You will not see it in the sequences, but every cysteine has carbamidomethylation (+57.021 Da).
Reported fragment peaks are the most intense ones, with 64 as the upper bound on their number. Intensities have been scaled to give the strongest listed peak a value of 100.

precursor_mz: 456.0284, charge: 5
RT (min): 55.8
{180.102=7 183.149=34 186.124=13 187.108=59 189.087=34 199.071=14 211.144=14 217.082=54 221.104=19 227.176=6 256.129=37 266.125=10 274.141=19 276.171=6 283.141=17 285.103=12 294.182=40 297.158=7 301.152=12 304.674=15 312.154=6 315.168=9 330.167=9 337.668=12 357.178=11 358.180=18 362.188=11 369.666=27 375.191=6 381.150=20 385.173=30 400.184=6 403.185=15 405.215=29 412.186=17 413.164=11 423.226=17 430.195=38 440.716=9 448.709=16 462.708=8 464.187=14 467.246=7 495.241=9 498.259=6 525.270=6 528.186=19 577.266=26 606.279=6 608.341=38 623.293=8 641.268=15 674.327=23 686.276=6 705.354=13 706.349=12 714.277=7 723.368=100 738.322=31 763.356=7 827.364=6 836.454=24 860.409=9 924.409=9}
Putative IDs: {"SVSELPIM(ox)HQDWLN(deam)GKEFK via the M+1 peak": "90%"}
Elemental formula: C102H155N25O32S; Intensity explained: 74%; Backbone bonds with an ion: 8 of 18; Precursor neutral mass: 2275.106 Da (M+1 peak)
Labelled peaks: 723.368 is y6 | 187.108 is b2 | 217.082 is int SE | 294.182 is y2 | 608.341 is y5 | 430.195 is int N(deam)GKE | 256.129 is b3-H2O | 183.149 is int LP-CO | 189.087 is int SE-CO | 738.322 is int PIM(ox)HQD | 385.173 is b4-H2O | 405.215 is y3-H2O | 836.454 is y7 | 381.150 is int HQD | 274.141 is b3 | 528.186 is int M(ox)HQD | 358.180 is int PIM(ox) | 423.226 is y3 | 403.185 is b4 | 304.674 is y5²⁺ | 199.071 is int SE-H2O | 211.144 is int LP | 186.124 is int GK | 705.354 is y6-H2O | 285.103 is int M(ox)H | 706.349 is y6-NH3 | 301.152 is int N(deam)GK | 413.164 is int M(ox)HQ | 362.188 is y6²⁺ | 266.125 is int HQ | 495.241 is int PIM(ox)H | 315.168 is int GKE | 330.167 is int SEL | 297.158 is int GKE-H2O | 375.191 is a4 | 312.154 is int SEL-H2O | 276.171 is y2-H2O | 498.259 is b5-H2O

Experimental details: Digestion was done with trypsin. Run on Q Exactive, fragmented with HCD.